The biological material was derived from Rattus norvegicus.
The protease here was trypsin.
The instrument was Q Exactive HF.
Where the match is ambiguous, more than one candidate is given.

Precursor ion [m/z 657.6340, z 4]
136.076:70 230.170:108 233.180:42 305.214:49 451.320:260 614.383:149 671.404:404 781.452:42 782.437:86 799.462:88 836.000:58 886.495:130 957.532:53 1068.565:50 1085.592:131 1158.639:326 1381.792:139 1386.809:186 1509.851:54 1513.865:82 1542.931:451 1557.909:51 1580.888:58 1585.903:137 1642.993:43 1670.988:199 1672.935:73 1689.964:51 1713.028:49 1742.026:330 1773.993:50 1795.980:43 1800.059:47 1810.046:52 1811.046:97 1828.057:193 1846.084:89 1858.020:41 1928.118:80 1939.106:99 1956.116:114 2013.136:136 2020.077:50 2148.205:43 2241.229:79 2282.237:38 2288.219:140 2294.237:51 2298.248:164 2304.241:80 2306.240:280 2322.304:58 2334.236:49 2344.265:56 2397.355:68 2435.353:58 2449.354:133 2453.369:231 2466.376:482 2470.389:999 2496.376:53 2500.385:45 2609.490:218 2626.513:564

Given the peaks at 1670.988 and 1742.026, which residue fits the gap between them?
The match is alanine (A): gap 71.038, residue mass 71.037.

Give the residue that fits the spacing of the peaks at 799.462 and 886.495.
Spacing 87.033 -> serine (S), residue mass 87.032.

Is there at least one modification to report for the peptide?
Yes, namely a TMTpro tag on the N-terminus, a TMTpro tag on K1, a TMTpro tag on K2 and a TMTpro tag on K12.

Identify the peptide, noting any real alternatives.
- [+304.2071]-K[+304.2071]K[+304.2071]EEDQASQGYK[+304.2071] (99%)

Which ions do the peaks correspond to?
451.320 y(1); 614.383 y(2); 671.404 y(3); 799.462 y(4); 886.495 y(5); 957.532 y(6); 1085.592 y(7); 1542.931 b(5); 1670.988 b(6); 836.000 b(6)^2; 1742.026 b(7); 781.452 y(4)-18; 782.437 y(4)-17; 1068.565 y(7)-17; 1811.046 b(8)-18; 1939.106 b(9)-18; 1642.993 a(6); 136.076 Imm-Y; 305.214 whole tag

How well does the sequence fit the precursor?
The calculated value is m/z 657.6341, and the resulting error is -0.1 ppm.

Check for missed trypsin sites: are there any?
2 (after K1 and K2).

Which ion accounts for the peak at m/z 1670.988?
Assignment for m/z 1670.988: b(6), i.e. the first 6 residues (KKEEDQ), charge 1+.

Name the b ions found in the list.
b5, b6 and b7.